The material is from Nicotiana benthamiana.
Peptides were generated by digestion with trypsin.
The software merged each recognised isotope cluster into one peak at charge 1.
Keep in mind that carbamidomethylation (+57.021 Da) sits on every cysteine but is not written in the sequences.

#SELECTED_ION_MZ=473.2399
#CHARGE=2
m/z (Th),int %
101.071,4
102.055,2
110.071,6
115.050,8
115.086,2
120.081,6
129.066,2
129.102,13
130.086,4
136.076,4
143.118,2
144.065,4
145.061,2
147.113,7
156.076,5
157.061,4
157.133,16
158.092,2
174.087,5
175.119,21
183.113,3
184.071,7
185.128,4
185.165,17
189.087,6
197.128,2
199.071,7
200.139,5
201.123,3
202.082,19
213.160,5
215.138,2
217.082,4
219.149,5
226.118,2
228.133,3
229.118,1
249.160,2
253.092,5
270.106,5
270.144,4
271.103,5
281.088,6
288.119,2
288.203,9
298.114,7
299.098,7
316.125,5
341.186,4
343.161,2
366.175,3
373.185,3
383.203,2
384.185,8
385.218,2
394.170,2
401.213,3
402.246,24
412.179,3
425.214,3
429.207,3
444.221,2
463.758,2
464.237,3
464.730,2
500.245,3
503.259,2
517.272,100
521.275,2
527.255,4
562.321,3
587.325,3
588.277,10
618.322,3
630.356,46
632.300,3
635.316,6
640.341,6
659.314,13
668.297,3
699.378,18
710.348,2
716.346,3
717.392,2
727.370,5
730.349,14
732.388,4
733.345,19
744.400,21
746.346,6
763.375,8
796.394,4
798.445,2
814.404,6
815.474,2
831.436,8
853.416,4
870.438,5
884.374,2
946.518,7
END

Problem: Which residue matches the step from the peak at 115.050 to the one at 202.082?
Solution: A residue mass of 87.032, that of serine (S), matches the observed gap of 87.032.

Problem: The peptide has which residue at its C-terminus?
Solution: Arginine, symbol R.

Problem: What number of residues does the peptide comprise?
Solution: 9 residues in total.

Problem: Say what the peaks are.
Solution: 175.119: y1 | 288.203: y2 | 402.246: y3 | 517.272: y4 | 630.356: y5 | 744.400: y6 | 831.436: y7 | 115.050: b2 | 202.082: b3 | 316.125: b4 | 429.207: b5 | 158.092: y1-NH3 | 385.218: y3-NH3 | 500.245: y4-NH3 | 727.370: y6-NH3 | 814.404: y7-NH3 | 870.438: y8-H2O | 184.071: b3-H2O | 298.114: b4-H2O | 299.098: b4-NH3 | 412.179: b5-NH3 | 174.087: a3 | 401.213: a5 | 464.237: precursor-H2O++ | 464.730: precursor-NH3++ | 145.061: internal-GS | 200.139: internal-NI-CO | 201.123: internal-ID-CO | 228.133: internal-NI | 229.118: internal-ID | 343.161: internal-NID

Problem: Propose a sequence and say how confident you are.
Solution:
  GGSNIDNIR (99%)

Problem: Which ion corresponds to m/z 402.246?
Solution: The peak at m/z 402.246 is y3: the last 3 residues (NIR), charge 1+.